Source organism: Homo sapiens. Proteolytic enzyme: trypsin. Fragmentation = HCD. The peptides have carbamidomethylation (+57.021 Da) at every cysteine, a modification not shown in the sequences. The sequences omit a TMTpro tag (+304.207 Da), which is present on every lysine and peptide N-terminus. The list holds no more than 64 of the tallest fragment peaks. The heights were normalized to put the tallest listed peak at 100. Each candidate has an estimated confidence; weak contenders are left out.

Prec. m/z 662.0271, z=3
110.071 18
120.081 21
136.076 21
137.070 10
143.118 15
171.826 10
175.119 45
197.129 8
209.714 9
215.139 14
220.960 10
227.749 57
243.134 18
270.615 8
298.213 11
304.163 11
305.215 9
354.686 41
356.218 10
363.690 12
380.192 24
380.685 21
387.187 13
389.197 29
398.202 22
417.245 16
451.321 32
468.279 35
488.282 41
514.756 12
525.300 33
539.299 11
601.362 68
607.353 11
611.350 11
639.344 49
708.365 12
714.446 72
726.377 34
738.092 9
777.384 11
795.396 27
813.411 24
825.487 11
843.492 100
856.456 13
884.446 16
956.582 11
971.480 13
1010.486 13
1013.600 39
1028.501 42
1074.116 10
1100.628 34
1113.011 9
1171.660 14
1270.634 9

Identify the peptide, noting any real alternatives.
YGNSSASGIEILAIER, 99%

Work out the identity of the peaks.
y1 = 175.119; y2 = 304.163; y3 = 417.245; y4 = 488.282; y5 = 601.362; y6 = 714.446; y7 = 843.492; y8 = 956.582; y9 = 1013.600; y10 = 1100.628; y11 = 1171.660; b1 = 468.279; b2 = 525.300; b3 = 639.344; b4 = 726.377; b5 = 813.411; b6 = 884.446; b7 = 971.480; b8 = 1028.501; b10 = 1270.634; y7-H2O = 825.487; b4-H2O = 708.365; b5-H2O = 795.396; b8-H2O = 1010.486; a3 = 611.350; a6 = 856.456; internal IE-CO = 215.139; internal IE = 243.134; internal ILA = 298.213; internal IEI = 356.218; internal SGIE = 387.187; imm(Y) = 136.076; intact tag = 305.215

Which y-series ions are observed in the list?
y1, y2, y3, y4, y5, y6, y7, y8, y9, y10 and y11.

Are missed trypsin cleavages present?
It has none.

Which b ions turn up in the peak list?
b1, b2, b3, b4, b5, b6, b7, b8 and b10.